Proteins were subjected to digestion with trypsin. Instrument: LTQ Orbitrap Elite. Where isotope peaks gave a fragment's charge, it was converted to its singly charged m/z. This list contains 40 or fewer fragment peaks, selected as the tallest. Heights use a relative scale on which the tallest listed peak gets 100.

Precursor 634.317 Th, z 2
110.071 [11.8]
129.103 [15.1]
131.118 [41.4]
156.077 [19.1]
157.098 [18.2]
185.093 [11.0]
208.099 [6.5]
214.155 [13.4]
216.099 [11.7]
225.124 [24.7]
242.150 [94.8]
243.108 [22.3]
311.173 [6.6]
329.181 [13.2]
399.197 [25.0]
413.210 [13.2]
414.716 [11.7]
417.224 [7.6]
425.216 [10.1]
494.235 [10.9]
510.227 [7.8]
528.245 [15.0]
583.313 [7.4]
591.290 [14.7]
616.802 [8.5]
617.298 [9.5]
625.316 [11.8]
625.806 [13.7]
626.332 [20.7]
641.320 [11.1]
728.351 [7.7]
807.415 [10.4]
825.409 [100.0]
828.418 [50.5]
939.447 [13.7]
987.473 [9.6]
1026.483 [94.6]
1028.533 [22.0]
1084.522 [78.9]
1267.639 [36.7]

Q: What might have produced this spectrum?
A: LQSNPSLEGVSH - confident

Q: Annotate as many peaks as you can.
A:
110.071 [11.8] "imm H"
129.103 [15.1] "GV-CO internal"
131.118 [41.4] "?"
156.077 [19.1] "y_1"
157.098 [18.2] "GV internal"
185.093 [11.0] "PS internal"
208.099 [6.5] "?"
214.155 [13.4] "a_2"
216.099 [11.7] "QS internal"
225.124 [24.7] "b_2-NH3"
242.150 [94.8] "b_2"
243.108 [22.3] "y_2"
311.173 [6.6] "b_3-H2O"
329.181 [13.2] "b_3"
399.197 [25.0] "y_4"
413.210 [13.2] "y_8²⁺"
414.716 [11.7] "?"
417.224 [7.6] "?"
425.216 [10.1] "b_4-H2O"
494.235 [10.9] "?"
510.227 [7.8] "y_5-H2O"
528.245 [15.0] "y_5"
583.313 [7.4] "?"
591.290 [14.7] "?"
616.802 [8.5] "?"
617.298 [9.5] "?"
625.316 [11.8] "precursor-H2O²⁺"
625.806 [13.7] "precursor-NH3²⁺"
626.332 [20.7] "?"
641.320 [11.1] "y_6"
728.351 [7.7] "y_7"
807.415 [10.4] "?"
825.409 [100.0] "y_8"
828.418 [50.5] "?"
939.447 [13.7] "y_9"
987.473 [9.6] "?"
1026.483 [94.6] "y_10"
1028.533 [22.0] "?"
1084.522 [78.9] "?"
1267.639 [36.7] "?"

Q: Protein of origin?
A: ATP-dependent RNA helicase DHX30 (DHX30, Q7L2E3), residues 544 to 555.

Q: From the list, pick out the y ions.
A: y1, y2, y4, y5, y6, y7, y8, y9 and y10.

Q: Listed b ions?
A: b2 and b3.

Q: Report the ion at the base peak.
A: The annotation at m/z 825.409 is y_8, which stands for the last 8 residues (PSLEGVSH), charge 1+.